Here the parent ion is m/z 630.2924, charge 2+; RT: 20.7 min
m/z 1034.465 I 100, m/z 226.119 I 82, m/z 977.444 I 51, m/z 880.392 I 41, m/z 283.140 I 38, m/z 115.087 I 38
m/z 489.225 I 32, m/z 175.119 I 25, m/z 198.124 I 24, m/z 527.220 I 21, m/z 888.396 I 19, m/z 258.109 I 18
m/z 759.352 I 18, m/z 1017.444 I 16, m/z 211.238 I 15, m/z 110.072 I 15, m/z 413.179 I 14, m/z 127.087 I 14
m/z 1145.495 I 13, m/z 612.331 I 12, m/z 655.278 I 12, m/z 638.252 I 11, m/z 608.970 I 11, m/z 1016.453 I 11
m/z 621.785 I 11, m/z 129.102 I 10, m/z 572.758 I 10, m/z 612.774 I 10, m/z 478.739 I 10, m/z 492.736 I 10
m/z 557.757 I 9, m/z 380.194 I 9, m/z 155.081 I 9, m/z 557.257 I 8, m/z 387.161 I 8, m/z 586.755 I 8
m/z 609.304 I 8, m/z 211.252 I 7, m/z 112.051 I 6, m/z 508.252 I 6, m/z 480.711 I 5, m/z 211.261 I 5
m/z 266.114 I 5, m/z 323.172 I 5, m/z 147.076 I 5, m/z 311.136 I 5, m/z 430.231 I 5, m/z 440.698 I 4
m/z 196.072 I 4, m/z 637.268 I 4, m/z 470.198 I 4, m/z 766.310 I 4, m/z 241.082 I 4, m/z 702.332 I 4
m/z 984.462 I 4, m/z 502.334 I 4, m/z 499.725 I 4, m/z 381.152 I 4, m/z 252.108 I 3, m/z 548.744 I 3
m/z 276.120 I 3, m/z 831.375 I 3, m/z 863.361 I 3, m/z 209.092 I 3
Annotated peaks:
  147.076 y(1)
  276.120 y(2)
  413.179 y(3)
  470.198 y(4)
  527.220 y(5)
  655.278 y(6)
  880.392 y(8)
  440.698 y(8)(2+)
  977.444 y(9)
  489.225 y(9)(2+)
  1034.465 y(10)
  226.119 b(2)
  283.140 b(3)
  380.194 b(4)
  984.462 b(10)
  492.736 b(10)(2+)
  557.257 b(11)(2+)
  258.109 y(2)-H2O
  638.252 y(6)-NH3
  766.310 y(7)-NH3
  863.361 y(8)-NH3
  480.711 y(9)-NH3(2+)
  1017.444 y(10)-NH3
  1145.495 y(11)-NH3
  209.092 b(2)-NH3
  266.114 b(3)-NH3
  548.744 b(11)-NH3(2+)
  198.124 a(2)
  621.785 parent-NH3(2+)
  127.087 int. GP-CO
  155.081 int. GP
  252.108 int. GGH
  323.172 int. PPQ
  381.152 int. GGHQ(deam)
  508.252 int. PPQQG
  110.072 immonium H
  557.757 b(11)(2+) 13C
Proposed peptide: PQGPPQQGGHQ(deam)Q
Confidence: almost certain
Mods: deamidation on Q11
Molecular formula: C52H78N18O19
Calculated monoisotopic mass: 1258.5691 Da
Precursor mass error: +0.9 ppm
Explained intensity: 70%
Backbone bonds with an ion: 9 of 11
Source protein: Salivary acidic proline-rich phosphoprotein 1/2 (PRH1, P02810)
Protein's organism: Homo sapiens
Neutral mass: 1258.570 Da
Order taken from the database: P1-Q2, P5-Q6

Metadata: The origin of the sample is Homo sapiens. Sample details: material: stimulated saliva; extract: LysC and trypsin digest; method: nano-LC C18 reversed phase, Q Exactive HF, top12 DDA HCD. Fragmentation used: HCD.